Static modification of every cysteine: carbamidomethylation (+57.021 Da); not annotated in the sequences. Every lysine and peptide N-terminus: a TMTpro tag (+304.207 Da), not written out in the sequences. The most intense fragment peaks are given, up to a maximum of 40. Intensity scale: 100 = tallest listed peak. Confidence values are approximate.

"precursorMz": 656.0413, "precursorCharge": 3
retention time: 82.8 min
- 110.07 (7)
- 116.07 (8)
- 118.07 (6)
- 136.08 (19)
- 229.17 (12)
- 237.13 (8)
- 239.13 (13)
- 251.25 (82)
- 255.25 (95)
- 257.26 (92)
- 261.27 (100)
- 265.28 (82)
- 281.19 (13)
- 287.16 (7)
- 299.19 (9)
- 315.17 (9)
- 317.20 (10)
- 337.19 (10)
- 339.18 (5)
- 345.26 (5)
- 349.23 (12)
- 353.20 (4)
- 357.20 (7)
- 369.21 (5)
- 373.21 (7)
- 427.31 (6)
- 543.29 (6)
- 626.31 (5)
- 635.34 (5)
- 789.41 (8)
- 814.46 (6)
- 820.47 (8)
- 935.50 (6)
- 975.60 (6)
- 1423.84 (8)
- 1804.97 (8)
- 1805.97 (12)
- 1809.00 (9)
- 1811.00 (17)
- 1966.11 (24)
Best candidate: LTIEDDKPAAER - 0.60
Precursor neutral mass: 1965.102 Da
Peaks accounted for:
- 110.07 (7) "?"
- 116.07 (8) "?"
- 118.07 (6) "?"
- 136.08 (19) "?"
- 229.17 (12) "?"
- 237.13 (8) "?"
- 239.13 (13) "?"
- 251.25 (82) "?"
- 255.25 (95) "?"
- 257.26 (92) "?"
- 261.27 (100) "?"
- 265.28 (82) "?"
- 281.19 (13) "?"
- 287.16 (7) "?"
- 299.19 (9) "?"
- 315.17 (9) "?"
- 317.20 (10) "?"
- 337.19 (10) "?"
- 339.18 (5) "?"
- 345.26 (5) "?"
- 349.23 (12) "?"
- 353.20 (4) "?"
- 357.20 (7) "?"
- 369.21 (5) "?"
- 373.21 (7) "?"
- 427.31 (6) "?"
- 543.29 (6) "y5+"
- 626.31 (5) "?"
- 635.34 (5) "?"
- 789.41 (8) "?"
- 814.46 (6) "?"
- 820.47 (8) "?"
- 935.50 (6) "?"
- 975.60 (6) "y6+"
- 1423.84 (8) "b7+"
- 1804.97 (8) "?"
- 1805.97 (12) "?"
- 1809.00 (9) "?"
- 1811.00 (17) "?"
- 1966.11 (24) "p+"

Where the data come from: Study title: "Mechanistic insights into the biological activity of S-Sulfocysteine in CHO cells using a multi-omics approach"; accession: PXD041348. Source organism: Cricetulus griseus. The sample: run type: fraction series; strain: CHO-K1 GS; material: cells; extract: tryptic peptides, high pH reversed-phase fraction; fraction: fraction 2. Protease for the digest: trypsin. The mass spectrometer was timsTOF Pro.